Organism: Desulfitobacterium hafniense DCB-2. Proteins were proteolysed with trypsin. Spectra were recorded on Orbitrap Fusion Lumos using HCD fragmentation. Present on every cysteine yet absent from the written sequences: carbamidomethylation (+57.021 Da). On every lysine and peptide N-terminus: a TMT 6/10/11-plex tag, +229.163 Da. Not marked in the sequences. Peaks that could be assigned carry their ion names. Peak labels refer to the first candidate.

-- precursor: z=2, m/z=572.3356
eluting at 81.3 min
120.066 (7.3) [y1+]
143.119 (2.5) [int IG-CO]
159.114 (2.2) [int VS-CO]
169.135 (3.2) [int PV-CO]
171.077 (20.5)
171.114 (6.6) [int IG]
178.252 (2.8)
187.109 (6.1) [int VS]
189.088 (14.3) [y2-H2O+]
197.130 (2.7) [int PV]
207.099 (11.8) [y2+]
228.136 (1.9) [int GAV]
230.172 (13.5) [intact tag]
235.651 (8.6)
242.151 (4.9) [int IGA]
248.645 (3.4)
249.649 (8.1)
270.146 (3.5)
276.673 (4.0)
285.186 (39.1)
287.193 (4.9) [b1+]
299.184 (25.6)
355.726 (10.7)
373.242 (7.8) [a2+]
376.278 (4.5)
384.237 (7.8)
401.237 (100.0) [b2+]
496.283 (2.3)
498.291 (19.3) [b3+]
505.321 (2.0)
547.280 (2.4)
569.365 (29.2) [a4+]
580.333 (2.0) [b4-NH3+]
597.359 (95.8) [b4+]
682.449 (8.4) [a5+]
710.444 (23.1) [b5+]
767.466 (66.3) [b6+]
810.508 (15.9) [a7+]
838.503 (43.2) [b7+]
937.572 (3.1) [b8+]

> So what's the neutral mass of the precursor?
1142.657 Da, found by subtracting 1.00728 from the m/z and multiplying the difference by 2.

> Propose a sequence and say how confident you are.
GNPVIGAVST (confidence 99%)